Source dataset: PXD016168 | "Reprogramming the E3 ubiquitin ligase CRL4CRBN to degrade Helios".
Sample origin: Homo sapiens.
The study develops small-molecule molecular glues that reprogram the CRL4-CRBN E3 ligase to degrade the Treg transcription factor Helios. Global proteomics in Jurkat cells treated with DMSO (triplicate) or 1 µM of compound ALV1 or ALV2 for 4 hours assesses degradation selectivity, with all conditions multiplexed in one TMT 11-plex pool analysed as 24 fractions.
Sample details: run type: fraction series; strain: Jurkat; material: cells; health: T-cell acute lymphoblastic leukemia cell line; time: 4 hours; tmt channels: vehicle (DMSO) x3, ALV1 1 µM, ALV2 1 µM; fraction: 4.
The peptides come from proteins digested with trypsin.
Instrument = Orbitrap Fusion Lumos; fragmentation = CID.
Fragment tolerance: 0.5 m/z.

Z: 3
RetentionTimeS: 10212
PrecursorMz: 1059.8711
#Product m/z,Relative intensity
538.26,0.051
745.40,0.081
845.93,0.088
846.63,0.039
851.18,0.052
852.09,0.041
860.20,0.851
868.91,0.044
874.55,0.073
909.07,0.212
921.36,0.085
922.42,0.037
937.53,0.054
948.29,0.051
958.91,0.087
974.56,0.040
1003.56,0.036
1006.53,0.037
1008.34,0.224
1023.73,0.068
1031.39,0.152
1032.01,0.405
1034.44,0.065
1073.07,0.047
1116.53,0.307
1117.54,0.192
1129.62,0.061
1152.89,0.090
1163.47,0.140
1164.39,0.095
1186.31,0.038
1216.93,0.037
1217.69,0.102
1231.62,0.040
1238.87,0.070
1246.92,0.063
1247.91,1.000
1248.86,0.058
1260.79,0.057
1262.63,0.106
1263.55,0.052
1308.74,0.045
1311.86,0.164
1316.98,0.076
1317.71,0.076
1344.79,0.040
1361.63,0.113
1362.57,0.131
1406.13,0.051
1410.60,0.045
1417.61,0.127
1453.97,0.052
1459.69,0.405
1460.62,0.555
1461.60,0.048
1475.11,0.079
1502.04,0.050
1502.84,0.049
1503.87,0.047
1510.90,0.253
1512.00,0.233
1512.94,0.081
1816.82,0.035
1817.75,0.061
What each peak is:
745.40: y6
874.55: y7
1003.56: y8
1116.53: y9
1231.62: y10
1362.57: y11
1459.69: y12
1816.82: y13
909.07: y13(2+)
958.91: y14(2+)
1008.34: y15(2+)
1186.31: y18(2+)
1417.61: y22(2+)
921.36: b6
1034.44: b7
1163.47: b8
1262.63: b9
1361.63: b10
860.20: b11(2+)
1032.01: b14(2+)
1152.89: b16(2+)
1260.79: b18(2+)
1453.97: b21(2+)
922.42: b6+i
1117.54: y9+i
1164.39: b8+i
1263.55: b9+i
ID: (+229.16)-DNSTC(+57.02)NIEVVK(+229.16)PMDIEESIWSPR, 0.99
Modified residues: a TMT 6/10/11-plex tag on the N-terminus, carbamidomethylation on C5 and a TMT 6/10/11-plex tag on K11
Chemical formula: C131[13C]8H223N33[15N]2O45S2
Mass error: +0.8 ppm
Explained intensity: 50%
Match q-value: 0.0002
From protein: DNA replication ATP-dependent helicase/nuclease DNA2 (DNA2, P51530)
Organism: Homo sapiens
Precursor neutral mass: 3176.591 Da
Stretches of unproven order: N2-C5, I19-S21, P22-R23